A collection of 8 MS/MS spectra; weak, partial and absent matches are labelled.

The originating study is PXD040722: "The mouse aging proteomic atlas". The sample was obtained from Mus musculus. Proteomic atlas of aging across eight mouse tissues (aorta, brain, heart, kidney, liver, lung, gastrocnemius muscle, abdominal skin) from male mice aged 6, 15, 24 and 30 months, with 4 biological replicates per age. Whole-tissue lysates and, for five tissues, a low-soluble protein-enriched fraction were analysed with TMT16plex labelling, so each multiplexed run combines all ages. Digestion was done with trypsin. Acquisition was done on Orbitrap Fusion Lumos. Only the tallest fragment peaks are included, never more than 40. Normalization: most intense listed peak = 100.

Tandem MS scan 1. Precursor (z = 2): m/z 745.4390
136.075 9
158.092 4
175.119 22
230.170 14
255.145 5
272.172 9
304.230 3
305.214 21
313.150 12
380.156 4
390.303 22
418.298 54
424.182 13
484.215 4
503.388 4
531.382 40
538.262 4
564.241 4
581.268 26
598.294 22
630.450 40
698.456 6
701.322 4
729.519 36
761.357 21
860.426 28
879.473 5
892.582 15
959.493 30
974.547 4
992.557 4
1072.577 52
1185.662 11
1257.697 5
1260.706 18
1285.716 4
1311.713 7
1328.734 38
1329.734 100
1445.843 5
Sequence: not identified

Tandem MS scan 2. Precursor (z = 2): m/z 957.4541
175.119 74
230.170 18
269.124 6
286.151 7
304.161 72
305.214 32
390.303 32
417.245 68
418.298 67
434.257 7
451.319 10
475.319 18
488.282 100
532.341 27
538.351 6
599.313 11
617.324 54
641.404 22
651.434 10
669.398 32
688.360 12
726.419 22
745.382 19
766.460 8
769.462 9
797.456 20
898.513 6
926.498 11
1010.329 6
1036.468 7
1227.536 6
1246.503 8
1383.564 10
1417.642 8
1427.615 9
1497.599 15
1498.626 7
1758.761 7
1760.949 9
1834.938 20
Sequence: no confident match

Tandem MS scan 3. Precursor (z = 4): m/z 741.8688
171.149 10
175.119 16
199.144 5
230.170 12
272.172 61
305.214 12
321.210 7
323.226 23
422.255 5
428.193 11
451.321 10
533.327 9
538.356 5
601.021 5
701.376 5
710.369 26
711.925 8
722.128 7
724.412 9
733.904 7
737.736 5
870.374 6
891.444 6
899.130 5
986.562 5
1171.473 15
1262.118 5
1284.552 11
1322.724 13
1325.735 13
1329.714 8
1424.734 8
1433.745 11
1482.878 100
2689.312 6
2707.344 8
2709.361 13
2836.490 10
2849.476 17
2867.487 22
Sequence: no reliable match

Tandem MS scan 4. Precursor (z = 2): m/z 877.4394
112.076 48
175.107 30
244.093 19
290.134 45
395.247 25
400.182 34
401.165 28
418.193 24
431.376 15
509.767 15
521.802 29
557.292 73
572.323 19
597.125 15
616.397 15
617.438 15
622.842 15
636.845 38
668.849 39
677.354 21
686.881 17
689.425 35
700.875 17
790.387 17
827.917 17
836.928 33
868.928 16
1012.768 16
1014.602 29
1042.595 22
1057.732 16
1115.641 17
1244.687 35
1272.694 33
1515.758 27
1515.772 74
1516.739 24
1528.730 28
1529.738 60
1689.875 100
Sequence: unidentified

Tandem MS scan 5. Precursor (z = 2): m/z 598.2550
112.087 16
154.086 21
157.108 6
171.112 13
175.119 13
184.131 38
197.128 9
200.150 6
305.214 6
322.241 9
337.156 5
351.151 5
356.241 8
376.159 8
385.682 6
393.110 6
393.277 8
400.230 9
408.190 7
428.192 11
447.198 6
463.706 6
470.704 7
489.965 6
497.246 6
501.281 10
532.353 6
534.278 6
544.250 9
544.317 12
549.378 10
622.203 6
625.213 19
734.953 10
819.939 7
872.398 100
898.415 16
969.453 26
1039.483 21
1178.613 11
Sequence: no reliable match

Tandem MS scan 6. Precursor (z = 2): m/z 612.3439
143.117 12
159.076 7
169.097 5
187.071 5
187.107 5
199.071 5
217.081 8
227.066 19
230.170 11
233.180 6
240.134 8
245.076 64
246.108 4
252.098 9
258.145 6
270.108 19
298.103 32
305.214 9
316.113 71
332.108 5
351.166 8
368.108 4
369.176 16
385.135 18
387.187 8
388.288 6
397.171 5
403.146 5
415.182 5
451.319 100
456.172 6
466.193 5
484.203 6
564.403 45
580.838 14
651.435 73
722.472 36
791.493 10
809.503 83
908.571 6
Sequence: no peptide assigned

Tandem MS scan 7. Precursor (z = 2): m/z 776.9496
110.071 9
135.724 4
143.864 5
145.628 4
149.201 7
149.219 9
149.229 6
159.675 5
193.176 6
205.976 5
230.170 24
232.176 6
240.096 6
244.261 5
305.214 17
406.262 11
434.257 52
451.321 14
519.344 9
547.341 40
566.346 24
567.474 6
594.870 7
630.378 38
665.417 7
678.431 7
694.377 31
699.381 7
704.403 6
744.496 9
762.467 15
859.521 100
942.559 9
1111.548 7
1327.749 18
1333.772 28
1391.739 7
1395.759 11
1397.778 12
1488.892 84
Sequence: (tmtpro)-ELM(ox)PPVK(tmtpro)D (confidence 0.95)
Fragment assignments: cleaved tag 305.214, a1 406.262, b1 434.257, a2 519.344, b2 547.341, y2 566.346, b3-CH4SO 630.378, y3 665.417, b3 694.377, y4 762.467, y5 859.521, y6-CH4SO 942.559

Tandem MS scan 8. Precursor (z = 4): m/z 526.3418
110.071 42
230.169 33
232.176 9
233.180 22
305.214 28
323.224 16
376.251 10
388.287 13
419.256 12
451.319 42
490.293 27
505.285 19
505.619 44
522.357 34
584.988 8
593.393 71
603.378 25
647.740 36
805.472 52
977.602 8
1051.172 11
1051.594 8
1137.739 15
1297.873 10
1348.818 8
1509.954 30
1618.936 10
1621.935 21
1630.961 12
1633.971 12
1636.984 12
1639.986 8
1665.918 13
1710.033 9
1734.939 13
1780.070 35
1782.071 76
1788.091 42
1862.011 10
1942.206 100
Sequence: (tmtpro)-AK(tmtpro)GK(tmtpro)PDAAK(tmtpro) (confidence 0.90)
Fragment assignments: cleaved tag 305.214, b1 376.251, y1 451.319, y2 522.357, y3 593.393, y5 805.472, b4 1297.873, b6 1509.954